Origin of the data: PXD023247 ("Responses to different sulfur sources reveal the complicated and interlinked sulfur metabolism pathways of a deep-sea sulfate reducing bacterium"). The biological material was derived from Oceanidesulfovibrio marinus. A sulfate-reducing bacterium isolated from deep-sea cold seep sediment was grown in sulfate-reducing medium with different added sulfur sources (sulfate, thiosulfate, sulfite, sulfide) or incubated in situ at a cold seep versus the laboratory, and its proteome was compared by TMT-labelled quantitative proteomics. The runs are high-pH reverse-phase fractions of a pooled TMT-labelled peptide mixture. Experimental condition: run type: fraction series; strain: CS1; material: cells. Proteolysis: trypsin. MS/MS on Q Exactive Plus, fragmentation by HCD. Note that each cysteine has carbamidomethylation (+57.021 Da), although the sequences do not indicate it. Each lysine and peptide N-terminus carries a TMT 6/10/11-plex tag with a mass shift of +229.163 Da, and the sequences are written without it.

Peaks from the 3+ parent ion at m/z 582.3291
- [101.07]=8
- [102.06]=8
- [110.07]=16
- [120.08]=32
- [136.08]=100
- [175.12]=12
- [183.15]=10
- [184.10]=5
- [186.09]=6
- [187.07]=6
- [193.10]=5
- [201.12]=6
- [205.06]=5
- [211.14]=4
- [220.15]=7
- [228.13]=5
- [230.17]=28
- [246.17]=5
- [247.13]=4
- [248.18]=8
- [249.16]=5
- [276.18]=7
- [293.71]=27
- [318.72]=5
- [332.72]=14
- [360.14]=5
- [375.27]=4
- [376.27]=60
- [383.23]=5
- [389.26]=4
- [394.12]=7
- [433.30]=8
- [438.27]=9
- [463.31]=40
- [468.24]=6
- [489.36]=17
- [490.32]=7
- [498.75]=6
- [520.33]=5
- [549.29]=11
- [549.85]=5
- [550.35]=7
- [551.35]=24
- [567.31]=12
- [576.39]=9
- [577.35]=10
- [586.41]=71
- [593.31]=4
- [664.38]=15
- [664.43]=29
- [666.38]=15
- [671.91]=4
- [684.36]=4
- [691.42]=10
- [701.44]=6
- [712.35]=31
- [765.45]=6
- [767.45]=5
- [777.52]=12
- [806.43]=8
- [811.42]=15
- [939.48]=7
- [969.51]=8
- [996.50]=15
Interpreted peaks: 101.07 immonium Q; 136.08 immonium Y; 183.15 int PL-28; 186.09 int QG; 211.14 int PL; 228.13 int VQ; 230.17 cleaved tag; 293.71 y3^2+; 376.27 y1; 489.36 y2; 549.29 b3; 586.41 y3; 684.36 a4; 712.35 b4; 811.42 b5; 939.48 b6; 996.50 b7
Putative peptide: MSTYVQGYPLK - confident
Calculated mass: 1743.9635 Da; Precursor error: +1.1 ppm; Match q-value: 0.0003; Species: Oceanidesulfovibrio marinus; Neutral mass: 1743.965 Da; Specificity: one end was not made by the enzyme; Order not shown by the fragments: M1-T3